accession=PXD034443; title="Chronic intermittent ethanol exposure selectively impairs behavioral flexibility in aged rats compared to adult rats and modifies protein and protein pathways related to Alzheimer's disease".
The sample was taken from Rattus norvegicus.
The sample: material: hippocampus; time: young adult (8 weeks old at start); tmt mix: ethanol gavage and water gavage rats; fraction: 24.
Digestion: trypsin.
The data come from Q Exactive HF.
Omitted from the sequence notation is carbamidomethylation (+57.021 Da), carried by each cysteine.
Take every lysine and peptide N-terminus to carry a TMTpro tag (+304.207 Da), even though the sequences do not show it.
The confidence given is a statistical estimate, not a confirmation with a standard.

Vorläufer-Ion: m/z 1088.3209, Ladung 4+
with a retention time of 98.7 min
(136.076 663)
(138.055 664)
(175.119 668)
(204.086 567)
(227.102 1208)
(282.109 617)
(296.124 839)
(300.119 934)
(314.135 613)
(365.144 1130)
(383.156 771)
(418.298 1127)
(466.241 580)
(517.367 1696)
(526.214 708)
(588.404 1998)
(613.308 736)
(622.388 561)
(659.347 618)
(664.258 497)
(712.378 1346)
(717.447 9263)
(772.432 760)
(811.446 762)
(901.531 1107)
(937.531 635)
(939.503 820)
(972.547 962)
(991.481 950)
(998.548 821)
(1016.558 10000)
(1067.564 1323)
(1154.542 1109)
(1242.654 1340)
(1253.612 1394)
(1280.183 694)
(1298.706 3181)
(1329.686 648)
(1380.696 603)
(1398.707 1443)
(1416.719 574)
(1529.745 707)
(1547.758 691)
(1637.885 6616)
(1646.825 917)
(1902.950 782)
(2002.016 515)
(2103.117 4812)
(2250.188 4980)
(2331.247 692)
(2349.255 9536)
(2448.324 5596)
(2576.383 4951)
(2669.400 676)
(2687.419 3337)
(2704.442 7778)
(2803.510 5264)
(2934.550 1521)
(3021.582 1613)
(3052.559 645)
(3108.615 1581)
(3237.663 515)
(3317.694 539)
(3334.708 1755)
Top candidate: LVAEPSDPESSMVQQVVFPRPDPLEPTQSLLNQLER
Conf.: confident, 99%
Not ruled out: none in contention
Modifications: only the fixed ones; Precursor error: +0.2 ppm; Explained intensity: 88%; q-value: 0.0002; Protein's organism: Rattus norvegicus; Observed mass: 4349.254 Da; Residues the ladder does not order: P5-S6, P19-D22, P23-E25, P26-Q28, S29-L30, N32-E35
Annotation: [(175.119, "y1 +R"), (659.347, "y5"), (772.432, "y6 +L"), (972.547, "y8 +SL"), (1298.706, "y11 +PTQ"), (1637.885, "y14 +PLE"), (2103.117, "y18"), (2250.188, "y19 +F"), (2349.255, "y20 +V"), (2448.324, "y21 +V"), (2576.383, "y22 +Q"), (2704.442, "y23 +Q"), (2803.510, "y24 +V"), (2934.550, "y25 +M"), (3021.582, "y26 +S"), (3108.615, "y27 +S"), (3237.663, "y28 +E"), (3334.708, "y29 +P"), (418.298, "b1 +L"), (517.367, "b2 +V"), (588.404, "b3 +A"), (717.447, "b4 +E"), (901.531, "b6 +PS"), (1016.558, "b7 +D"), (1242.654, "b9 +PE"), (1329.686, "b10 +S"), (1416.719, "b11 +S"), (1547.758, "b12 +M"), (1646.825, "b13 +V"), (1902.950, "b15 +QQ"), (2002.016, "b16 +V"), (3052.559, "b25"), (2331.247, "y20-H2O"), (1280.183, "y22-NH3++"), (2687.419, "y23-NH3"), (3317.694, "y29-NH3"), (998.548, "b7-H2O"), (1398.707, "b11-H2O"), (1529.745, "b12-H2O"), (227.102, "int. EP"), (282.109, "int. PSD-H2O"), (296.124, "int. EPS-H2O"), (300.119, "int. PSD"), (314.135, "int. EPS"), (466.241, "int. PRPD"), (526.214, "int. PSDPE")]